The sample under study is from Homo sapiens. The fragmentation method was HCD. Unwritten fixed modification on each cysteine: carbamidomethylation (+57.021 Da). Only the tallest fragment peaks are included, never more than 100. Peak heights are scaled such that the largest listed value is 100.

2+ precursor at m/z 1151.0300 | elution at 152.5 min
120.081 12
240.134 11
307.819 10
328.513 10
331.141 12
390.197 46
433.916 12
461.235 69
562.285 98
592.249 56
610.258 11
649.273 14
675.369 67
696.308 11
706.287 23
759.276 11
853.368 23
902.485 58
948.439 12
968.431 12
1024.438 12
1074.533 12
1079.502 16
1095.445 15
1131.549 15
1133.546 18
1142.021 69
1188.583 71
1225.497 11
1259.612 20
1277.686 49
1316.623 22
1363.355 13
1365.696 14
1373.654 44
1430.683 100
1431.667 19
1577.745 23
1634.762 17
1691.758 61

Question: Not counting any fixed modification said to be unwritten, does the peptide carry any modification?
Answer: No, none.

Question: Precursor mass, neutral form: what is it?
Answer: A neutral mass of 2300.045 Da follows from (m/z − 1.00728) × 2.

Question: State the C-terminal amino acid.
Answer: That is lysine (K).

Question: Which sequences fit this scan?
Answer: GSGFGGFGGFGGGAGGGDGGILTANEK [0.99]

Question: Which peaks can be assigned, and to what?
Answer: [(120.081, "immonium F"), (331.141, "b4-H2O"), (390.197, "y3"), (461.235, "y4"), (562.285, "y5"), (592.249, "b7-H2O"), (610.258, "b7"), (649.273, "b8-H2O"), (675.369, "y6"), (706.287, "b9-H2O"), (853.368, "b10-H2O"), (902.485, "y9"), (948.439, "y22++"), (968.431, "y23-NH3++"), (1024.438, "b13-H2O"), (1074.533, "y11"), (1095.445, "b14-H2O"), (1131.549, "y12"), (1142.021, "prec-H2O++"), (1188.583, "y13"), (1259.612, "y14"), (1316.623, "y15"), (1373.654, "y16"), (1430.683, "y17"), (1577.745, "y18"), (1634.762, "y19"), (1691.758, "y20")]

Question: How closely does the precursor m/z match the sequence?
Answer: From the calculated m/z, 1151.0302, an error of -0.1 ppm follows.

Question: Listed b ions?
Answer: b7.

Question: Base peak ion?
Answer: The peak at m/z 1430.683 comes from y17, that is, the last 17 residues (GGGAGGGDGGILTANEK), charge 1+.

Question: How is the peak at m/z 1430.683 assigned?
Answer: What appears at m/z 1430.683 is y17, namely the last 17 residues (GGGAGGGDGGILTANEK), charge 1+.